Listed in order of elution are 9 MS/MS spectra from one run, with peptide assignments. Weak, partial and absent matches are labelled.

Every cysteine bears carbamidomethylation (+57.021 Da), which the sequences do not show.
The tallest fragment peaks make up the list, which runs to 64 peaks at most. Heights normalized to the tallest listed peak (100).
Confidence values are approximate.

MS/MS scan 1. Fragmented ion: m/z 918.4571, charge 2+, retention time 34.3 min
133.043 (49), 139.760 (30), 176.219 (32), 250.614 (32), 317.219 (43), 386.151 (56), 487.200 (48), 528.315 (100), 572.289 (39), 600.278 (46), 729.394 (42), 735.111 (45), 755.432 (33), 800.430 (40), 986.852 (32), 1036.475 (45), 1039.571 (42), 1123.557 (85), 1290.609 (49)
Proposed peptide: TPCQLLADHANSPNK[+42.0106]K - moderate; else TPCQLLADHANSPNKK[+42.0106] - very weak
Marked peaks for the leading candidate: 133.043 [imm C(cam)]; 317.219 [y_2]; 386.151 [internal PCQ]; 487.200 [b_4]; 528.315 [y_4]; 572.289 [a_5]; 600.278 [b_5]; 729.394 [y_6]; 800.430 [y_7]; 1036.475 [b_9]; 1123.557 [y_10]; 1290.609 [b_12-H2O]

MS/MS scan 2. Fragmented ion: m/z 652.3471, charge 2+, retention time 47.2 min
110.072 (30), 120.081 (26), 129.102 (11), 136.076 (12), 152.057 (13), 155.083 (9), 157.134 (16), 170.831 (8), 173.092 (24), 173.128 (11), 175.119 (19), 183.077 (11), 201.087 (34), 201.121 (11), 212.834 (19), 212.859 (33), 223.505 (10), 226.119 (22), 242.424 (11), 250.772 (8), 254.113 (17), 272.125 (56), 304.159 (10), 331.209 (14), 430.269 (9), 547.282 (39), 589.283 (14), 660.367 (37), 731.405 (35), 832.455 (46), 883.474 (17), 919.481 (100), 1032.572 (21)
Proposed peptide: EAALSTALSEK[+27.9949]R - strong
Marked peaks: 173.092 [a_2]; 173.128 [internal LS-CO]; 175.119 [y_1]; 183.077 [b_2-H2O]; 201.087 [b_2]; 201.121 [internal LS]; 254.113 [b_3-H2O]; 272.125 [b_3]; 331.209 [y_2]; 547.282 [y_4]; 660.367 [y_5]; 731.405 [y_6]; 832.455 [y_7]; 919.481 [y_8]; 1032.572 [y_9]

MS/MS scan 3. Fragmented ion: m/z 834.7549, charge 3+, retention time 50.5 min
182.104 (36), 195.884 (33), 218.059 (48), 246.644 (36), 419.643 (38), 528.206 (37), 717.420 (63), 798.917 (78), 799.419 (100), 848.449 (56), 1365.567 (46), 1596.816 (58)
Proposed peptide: GCFQAEIVPVTTTVHDDKGTK[+42.0106]R selected as M+1 - very weak; else GCFQAEIVPVTTTVHDDK[+42.0106]GTKR selected as M+1 - very weak
Marked peaks for the leading candidate: 218.059 [b_2]; 798.917 [y_14++]; 799.419 [y_14++ M+1]; 848.449 [y_15++]; 1596.816 [y_14]

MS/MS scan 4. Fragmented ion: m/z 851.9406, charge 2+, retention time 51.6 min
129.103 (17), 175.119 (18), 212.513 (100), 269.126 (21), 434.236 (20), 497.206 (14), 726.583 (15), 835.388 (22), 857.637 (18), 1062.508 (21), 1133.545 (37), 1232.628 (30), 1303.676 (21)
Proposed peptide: NATLAVANITNADSATR - strong
Marked peaks: 175.119 [y_1]; 269.126 [b_3-H2O]; 434.236 [y_4]; 835.388 [y_8]; 1062.508 [y_10]; 1133.545 [y_11]; 1232.628 [y_12]; 1303.676 [y_13]

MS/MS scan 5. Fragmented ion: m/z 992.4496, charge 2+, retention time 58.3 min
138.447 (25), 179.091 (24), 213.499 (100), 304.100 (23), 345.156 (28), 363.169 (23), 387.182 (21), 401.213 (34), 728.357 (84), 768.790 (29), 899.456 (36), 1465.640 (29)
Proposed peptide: GFTGIDSDYEK[+42.0106]PETPER selected as M+1 - weak
Marked peaks: 345.156 [b_4-H2O]; 363.169 [b_4]; 401.213 [y_3]; 728.357 [y_6]

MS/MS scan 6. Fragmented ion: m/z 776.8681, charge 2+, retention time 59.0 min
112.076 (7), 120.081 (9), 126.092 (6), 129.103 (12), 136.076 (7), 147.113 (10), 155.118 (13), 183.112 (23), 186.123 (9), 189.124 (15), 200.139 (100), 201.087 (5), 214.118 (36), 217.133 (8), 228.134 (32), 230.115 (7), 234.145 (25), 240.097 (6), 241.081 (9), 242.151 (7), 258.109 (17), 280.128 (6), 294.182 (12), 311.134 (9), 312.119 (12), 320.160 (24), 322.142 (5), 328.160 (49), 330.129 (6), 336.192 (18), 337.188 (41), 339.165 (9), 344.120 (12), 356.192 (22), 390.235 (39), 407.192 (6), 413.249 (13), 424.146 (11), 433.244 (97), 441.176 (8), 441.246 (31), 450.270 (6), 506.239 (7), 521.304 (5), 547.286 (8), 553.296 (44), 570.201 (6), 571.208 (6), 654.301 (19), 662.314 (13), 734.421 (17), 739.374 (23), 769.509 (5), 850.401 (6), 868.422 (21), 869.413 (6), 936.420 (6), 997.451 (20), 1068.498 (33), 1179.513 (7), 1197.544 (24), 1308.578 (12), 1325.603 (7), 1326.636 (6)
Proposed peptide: NLQEAEEWYK[+27.9949]SK - strong
Marked peaks: 129.103 [y_1-H2O]; 136.076 [imm Y]; 147.113 [y_1]; 200.139 [a_2]; 201.087 [internal EA]; 228.134 [b_2]; 230.115 [internal QE-CO]; 234.145 [y_2]; 240.097 [internal QE-H2O]; 242.151 [internal LQ]; 258.109 [internal QE]; 312.119 [internal EAE-H2O]; 320.160 [internal YK[+27.9949]]; 330.129 [internal EAE]; 339.165 [b_3-NH3]; 356.192 [b_3]; 390.235 [y_3]; 407.192 [internal YK[+27.9949]S]; 506.239 [internal WYK[+27.9949]]; 553.296 [y_4]; 654.301 [y_10-H2O++]; 739.374 [y_5]; 850.401 [y_6-H2O]; 868.422 [y_6]; 997.451 [y_7]; 1068.498 [y_8]; 1197.544 [y_9]; 1308.578 [y_10-NH3]; 1325.603 [y_10]

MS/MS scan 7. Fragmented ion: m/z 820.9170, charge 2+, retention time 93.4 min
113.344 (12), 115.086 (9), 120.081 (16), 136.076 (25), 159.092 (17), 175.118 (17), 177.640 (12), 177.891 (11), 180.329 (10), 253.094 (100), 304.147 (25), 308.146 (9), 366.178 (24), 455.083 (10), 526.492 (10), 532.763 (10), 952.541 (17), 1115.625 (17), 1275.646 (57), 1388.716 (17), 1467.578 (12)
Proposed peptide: DHICYFLYQILR - strong
Marked peaks: 120.081 [imm F]; 136.076 [imm Y]; 175.118 [y_1]; 253.094 [b_2]; 366.178 [b_3]; 1115.625 [y_8]; 1275.646 [y_9]; 1388.716 [y_10]

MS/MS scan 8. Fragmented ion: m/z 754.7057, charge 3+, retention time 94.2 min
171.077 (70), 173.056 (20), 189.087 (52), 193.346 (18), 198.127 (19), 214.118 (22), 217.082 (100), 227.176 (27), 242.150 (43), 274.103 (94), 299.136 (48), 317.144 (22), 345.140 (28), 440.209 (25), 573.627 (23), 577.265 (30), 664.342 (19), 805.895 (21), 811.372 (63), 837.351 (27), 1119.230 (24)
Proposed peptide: TDGALLVNAMFFK[+42.0106]PHWDEK selected as M+1 - moderate; else TDGALLVN[+0.9840]AMFFK[+42.0106]PHWDEK - very weak
Marked peaks for the leading candidate: 173.056 [internal DG]; 189.087 [a_2]; 214.118 [internal VN]; 217.082 [b_2]; 227.176 [internal LL]; 242.150 [internal GAL]; 274.103 [b_3]; 317.144 [a_4]; 345.140 [b_4]; 577.265 [y_4]; 811.372 [y_6]

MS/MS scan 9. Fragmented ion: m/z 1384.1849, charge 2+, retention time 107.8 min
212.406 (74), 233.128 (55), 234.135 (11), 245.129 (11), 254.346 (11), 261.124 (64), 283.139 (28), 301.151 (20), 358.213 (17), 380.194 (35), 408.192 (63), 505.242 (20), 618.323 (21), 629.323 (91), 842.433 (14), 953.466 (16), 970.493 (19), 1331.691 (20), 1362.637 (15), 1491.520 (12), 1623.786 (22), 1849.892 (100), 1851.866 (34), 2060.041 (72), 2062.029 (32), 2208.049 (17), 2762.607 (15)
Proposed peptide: EK[+42.0106]PYFPIPEEYTFIQNVPLEDR selected as M+1 - strong
Marked peaks: 358.213 [internal FPI]; 408.192 [internal PYF]; 505.242 [internal PYFP]; 618.323 [internal PYFPI]; 629.323 [y_5]; 842.433 [y_7]; 953.466 [y_8-NH3]; 970.493 [y_8]; 1331.691 [y_11]; 1623.786 [y_13]; 1849.892 [y_15]; 2060.041 [y_17]

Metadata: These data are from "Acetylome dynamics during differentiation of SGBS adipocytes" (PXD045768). The sample originates from Homo sapiens. Urea lysis, reduction/alkylation, tryptic digestion, acetyl-lysine peptide immunoaffinity enrichment (PTMScan); label-free nanoLC C18 170 min gradient, Q Exactive HF positive-mode DDA top 10. Experimental condition: strain: SGBS; material: differentiating adipocytes (cells); treatment: adipogenic differentiation; extract: acetyl-lysine immunoaffinity enriched peptides. Enzyme used for proteolysis: trypsin. Instrument for these spectra: Q Exactive HF.